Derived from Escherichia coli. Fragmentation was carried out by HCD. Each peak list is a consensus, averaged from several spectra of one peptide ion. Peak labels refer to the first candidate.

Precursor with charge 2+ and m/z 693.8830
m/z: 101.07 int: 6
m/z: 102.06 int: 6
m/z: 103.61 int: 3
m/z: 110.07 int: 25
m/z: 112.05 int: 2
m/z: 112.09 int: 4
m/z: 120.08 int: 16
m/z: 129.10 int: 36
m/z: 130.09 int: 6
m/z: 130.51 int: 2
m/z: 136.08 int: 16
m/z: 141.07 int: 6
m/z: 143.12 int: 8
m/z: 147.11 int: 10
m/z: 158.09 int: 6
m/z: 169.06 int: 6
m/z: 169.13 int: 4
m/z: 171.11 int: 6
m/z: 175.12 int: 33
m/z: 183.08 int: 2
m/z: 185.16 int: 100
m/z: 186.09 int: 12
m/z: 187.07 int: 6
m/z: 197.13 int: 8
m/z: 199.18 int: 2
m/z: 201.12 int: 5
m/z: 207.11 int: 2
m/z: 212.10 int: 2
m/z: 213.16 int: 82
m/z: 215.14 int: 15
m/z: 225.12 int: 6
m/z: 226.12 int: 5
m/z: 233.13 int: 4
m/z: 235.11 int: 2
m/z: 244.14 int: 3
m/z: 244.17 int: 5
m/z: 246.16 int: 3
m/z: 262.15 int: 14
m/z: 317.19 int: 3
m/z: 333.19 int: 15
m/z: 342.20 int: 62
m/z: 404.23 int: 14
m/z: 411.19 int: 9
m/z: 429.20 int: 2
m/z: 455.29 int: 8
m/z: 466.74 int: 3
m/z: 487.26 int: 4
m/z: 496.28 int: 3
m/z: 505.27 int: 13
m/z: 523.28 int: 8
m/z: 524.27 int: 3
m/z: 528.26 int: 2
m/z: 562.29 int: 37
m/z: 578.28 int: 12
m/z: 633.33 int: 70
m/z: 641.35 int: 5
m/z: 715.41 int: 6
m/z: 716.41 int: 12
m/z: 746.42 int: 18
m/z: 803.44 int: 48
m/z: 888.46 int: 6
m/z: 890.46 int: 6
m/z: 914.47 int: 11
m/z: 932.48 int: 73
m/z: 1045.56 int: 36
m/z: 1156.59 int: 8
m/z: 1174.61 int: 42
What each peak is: 175.12 (y1+ +R); 246.16 (y2+ +A); 317.19 (y3+ +A); 404.23 (y4+ +S); 505.27 (y5+ +T); 562.29 (y6+ +G); 633.33 (y7+ +A); 746.42 (y8+ +I); 803.44 (y9+ +G); 932.48 (y10+ +Q[+0.9840]); 466.74 (y10++); 1045.56 (y11+ +L); 523.28 (y11++); 1174.61 (y12+ +E); 213.16 (b2+ +VI); 342.20 (b3+ +E); 455.29 (b4+ +L); 641.35 (b6+ +Q[+0.9840]G); 158.09 (y1-NH3+); 487.26 (y5-H2O+); 914.47 (y10-H2O+); 1156.59 (y12-H2O+); 185.16 (a2+); 143.12 (int(GI-CO)); 171.11 (int(GI)); 187.07 (int(Q[+0.9840]G)); 429.20 (int(ELQ[+0.9840]G)); 102.06 (Imm-E); 112.09 (Imm-R-NH3)
Peptide call: VIELQ[+0.9840]GIAGTSAAR
Match confidence: 99%
Chemical formula: C59H103N17O21
Backbone bonds with an ion: 12 of 13
Species: Escherichia coli